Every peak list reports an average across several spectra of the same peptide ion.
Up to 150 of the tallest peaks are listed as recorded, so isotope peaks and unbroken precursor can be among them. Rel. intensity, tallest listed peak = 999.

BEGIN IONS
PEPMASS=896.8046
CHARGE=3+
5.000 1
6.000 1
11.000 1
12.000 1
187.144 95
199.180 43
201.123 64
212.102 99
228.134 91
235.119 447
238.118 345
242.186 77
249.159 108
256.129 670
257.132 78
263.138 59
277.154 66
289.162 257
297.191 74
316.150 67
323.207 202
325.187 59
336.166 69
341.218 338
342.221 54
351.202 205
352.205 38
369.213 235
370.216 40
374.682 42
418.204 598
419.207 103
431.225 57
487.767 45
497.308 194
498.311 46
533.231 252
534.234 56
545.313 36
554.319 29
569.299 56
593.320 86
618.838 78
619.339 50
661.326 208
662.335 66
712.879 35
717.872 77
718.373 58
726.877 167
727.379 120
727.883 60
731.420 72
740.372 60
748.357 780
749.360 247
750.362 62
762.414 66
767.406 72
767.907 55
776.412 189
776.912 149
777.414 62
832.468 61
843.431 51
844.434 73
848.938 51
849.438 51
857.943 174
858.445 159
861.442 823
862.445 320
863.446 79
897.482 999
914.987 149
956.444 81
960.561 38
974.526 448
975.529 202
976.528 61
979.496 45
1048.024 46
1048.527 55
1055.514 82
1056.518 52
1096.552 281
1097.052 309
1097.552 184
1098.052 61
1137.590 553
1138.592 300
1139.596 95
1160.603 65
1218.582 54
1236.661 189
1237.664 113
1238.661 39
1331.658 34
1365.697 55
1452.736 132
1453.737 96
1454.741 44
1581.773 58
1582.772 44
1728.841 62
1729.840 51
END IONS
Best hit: PGTIKPHTKFESEVYILSKDEGGR
Est. probability: 0.99
Other candidates: n/a
PTMs: none
Elemental formula: C120H190N32O38
Calculated mass: 2687.3919 Da
Intensity explained: 83%
Cleavages seen: 19 of 23
Residues whose order the peaks leave open: P1-T3, G22-R24
Marked peaks: 861.442 = y_8, 748.357 = y_7, 256.129 = b_3, 418.204 = y_4, 1137.590 = y_10, 974.526 = y_9, 235.119 = internal PH, 238.118 = b_3-H2O, 341.218 = a_4, 862.445 = y_8+i, 1097.052 = y_19^2+i, 1138.592 = y_10+i, 1096.552 = y_19^2, 289.162 = y_3, 533.231 = y_5, 749.360 = y_7+i, 369.213 = b_4, 661.326 = y_6, 351.202 = b_4-H2O, 975.529 = y_9+i, 497.308 = b_5, 776.412 = b_14^2, 1097.552 = y_19^2+2i, 857.943 = b_15^2, 726.877 = b_13^2, 858.445 = b_15^2+i, 776.912 = b_14^2+i, 1452.736 = b_13, 727.379 = b_13^2+i, 249.159 = b_5^2, 419.207 = y_4+i, 1453.737 = b_13+i, 1139.596 = y_10+2i, 228.134 = a_3, 863.446 = y_8+2i, 257.132 = b_3+i, 618.838 = b_11^2, 242.186 = internal IK, 717.872 = b_13-H2O^2, 767.406 = b_14-H2O^2, 731.420 = b_7, 336.166 = internal PHT, 316.150 = internal SEV, 277.154 = internal YI, 662.335 = y_6+i, 1160.603 = y_20^2, 201.123 = internal LS, 777.414 = b_14^2+2i, 1728.841 = y_15, 750.362 = y_7+2i, 832.468 = b_8, 976.528 = y_9+2i, 1098.052 = y_19^2+3i, 727.883 = b_13^2+2i, 740.372 = internal PHTKFE, 263.138 = internal VY, 718.373 = b_13-H2O^2+i, 1581.773 = y_14, 431.225 = y_8^2, 569.299 = y_10^2, 534.234 = y_5+i, 767.907 = b_14-H2O^2+i, 1048.527 = y_18^2+i, 1365.697 = y_12, 342.221 = a_4+i, 1729.840 = y_15+i, 849.438 = b_15-H2O^2+i, 848.938 = b_15-H2O^2, 843.431 = y_8-H2O, 619.339 = b_11^2+i, 1048.024 = y_18^2, 498.311 = b_5+i, 487.767 = y_9^2, 979.496 = y_17^2, 1582.772 = y_14+i, 1454.741 = b_13+2i, 374.682 = y_7^2, 370.216 = b_4+i, 960.561 = b_9, 352.205 = b_4-H2O+i, 545.313 = b_10-H2O^2, 554.319 = b_10^2

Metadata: Organism(s): Escherichia coli. Note that fragmentation was by HCD.